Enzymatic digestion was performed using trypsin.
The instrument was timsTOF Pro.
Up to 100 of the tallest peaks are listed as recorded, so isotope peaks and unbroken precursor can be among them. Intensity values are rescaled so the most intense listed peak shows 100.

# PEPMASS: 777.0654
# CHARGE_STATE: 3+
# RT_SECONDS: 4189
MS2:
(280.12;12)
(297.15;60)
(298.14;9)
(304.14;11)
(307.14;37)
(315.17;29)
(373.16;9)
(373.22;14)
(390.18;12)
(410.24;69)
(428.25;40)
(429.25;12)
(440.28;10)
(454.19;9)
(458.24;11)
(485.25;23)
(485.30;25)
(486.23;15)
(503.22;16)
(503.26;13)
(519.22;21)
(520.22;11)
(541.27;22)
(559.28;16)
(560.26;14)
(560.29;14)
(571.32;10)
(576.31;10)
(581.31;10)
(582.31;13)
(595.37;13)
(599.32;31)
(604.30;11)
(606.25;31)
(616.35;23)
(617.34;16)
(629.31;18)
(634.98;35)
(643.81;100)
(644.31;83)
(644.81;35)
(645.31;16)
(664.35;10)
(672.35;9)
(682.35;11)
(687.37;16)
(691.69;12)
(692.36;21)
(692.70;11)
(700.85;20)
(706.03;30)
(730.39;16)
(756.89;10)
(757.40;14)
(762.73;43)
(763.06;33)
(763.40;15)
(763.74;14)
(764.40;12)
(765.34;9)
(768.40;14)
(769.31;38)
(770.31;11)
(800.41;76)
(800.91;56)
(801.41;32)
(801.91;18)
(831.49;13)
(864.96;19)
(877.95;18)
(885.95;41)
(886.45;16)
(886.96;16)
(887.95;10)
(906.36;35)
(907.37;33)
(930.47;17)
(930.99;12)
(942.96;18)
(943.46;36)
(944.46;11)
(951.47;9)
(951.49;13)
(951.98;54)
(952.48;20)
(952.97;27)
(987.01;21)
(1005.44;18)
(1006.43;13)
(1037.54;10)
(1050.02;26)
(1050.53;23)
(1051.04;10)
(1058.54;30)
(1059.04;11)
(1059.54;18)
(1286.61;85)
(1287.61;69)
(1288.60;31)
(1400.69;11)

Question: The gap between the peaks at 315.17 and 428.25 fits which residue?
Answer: It works out to 113.08, which fits leucine or isoleucine (L/I) (residue mass 113.08).

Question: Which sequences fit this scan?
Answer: NVTIMK[Carbamyl]SIIPAIVHYSPDC[Carbamidomethyl]K (fairly high, 90%)

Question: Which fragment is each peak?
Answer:
- b3-H2O+, 297.15
- b3-NH3+, 298.14
- y2+, 307.14
- b3+, 315.17
- internal MK[Carbamyl]S, 390.18
- b4-H2O+, 410.24
- b4+, 428.25
- b4+ 13C, 429.25
- internal K[Carbamyl]SII, 485.30
- y8++, 503.22
- internal IMK[Carbamyl]S, 503.26
- y4+, 519.22
- y4+ 13C, 520.22
- b5-H2O+, 541.27
- b5+, 559.28
- y5+, 606.25
- y11++, 643.81
- y11++ 13C, 644.31
- y11++ 13C2, 644.81
- y11++ 13C3, 645.31
- y17+++, 672.35
- y18+++, 706.03
- b6+, 730.39
- y13++, 756.89
- y13++ 13C, 757.40
- y6+, 769.31
- y6+ 13C, 770.31
- y14++, 800.41
- y14++ 13C, 800.91
- y14++ 13C2, 801.41
- y14++ 13C3, 801.91
- y15++, 885.95
- y15++ 13C, 886.45
- y15++ 13C2, 886.96
- y7+, 906.36
- y7+ 13C, 907.37
- y16-NH3++, 942.96
- y16-NH3++ 13C, 943.46
- y16++, 951.49
- y8+, 1005.44
- y8+ 13C, 1006.43
- y18-NH3++, 1050.02
- y18-NH3++ 13C, 1050.53
- y18++, 1058.54
- y18++ 13C, 1059.04
- y18++ 13C2, 1059.54
- y11+, 1286.61
- y11+ 13C, 1287.61
- y11+ 13C2, 1288.60